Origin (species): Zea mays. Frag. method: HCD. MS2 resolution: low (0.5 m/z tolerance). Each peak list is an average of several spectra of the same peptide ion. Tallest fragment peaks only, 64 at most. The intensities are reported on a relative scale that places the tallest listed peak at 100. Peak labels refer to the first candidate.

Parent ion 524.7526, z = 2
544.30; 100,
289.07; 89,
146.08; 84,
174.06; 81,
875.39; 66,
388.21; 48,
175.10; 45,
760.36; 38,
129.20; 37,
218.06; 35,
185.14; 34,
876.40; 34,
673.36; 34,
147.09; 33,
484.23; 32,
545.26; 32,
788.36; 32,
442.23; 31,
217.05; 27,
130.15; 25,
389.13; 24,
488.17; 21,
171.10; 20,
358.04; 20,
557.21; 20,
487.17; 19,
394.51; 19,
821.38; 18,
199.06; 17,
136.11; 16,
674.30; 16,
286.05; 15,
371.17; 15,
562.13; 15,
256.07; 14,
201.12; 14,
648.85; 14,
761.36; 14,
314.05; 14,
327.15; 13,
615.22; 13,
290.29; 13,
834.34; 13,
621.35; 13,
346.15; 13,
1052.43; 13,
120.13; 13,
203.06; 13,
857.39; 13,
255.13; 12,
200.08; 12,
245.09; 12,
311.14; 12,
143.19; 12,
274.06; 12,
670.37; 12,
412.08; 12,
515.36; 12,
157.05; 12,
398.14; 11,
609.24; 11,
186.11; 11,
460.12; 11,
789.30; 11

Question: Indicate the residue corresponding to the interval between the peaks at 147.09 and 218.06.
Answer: Peak-to-peak difference 70.97; matches alanine (A), residue mass 71.04.

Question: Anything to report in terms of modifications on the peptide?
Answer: Yes, it carries acetylation on the N-terminus.

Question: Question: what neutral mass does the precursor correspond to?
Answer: 1047.491 Da, obtained as 2 × (m/z − 1.00728).

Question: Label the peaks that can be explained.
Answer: y1 (147.09), y2 (218.06), y4 (388.21), y6 (544.30), y7 (673.36), y8 (760.36), y9 (875.39), b1 (174.06), b5 (562.13), y2-NH3 (201.12), y4-NH3 (371.17), y9-H2O (857.39), b3-H2O (358.04), a1 (146.08), b2 or y3 (289.07), b4-H2O or y5 (487.17), y6 M+1 (545.26), y7 M+1 (674.30), y8 M+1 (761.36), y9 M+1 (876.40)

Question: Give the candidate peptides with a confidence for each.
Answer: [+42.0106]-MDSEGVVAAK (very strong)

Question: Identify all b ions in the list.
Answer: b1 and b5.

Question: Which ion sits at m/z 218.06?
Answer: Assignment for m/z 218.06: y2, i.e. the last 2 residues (AK), charge 1+.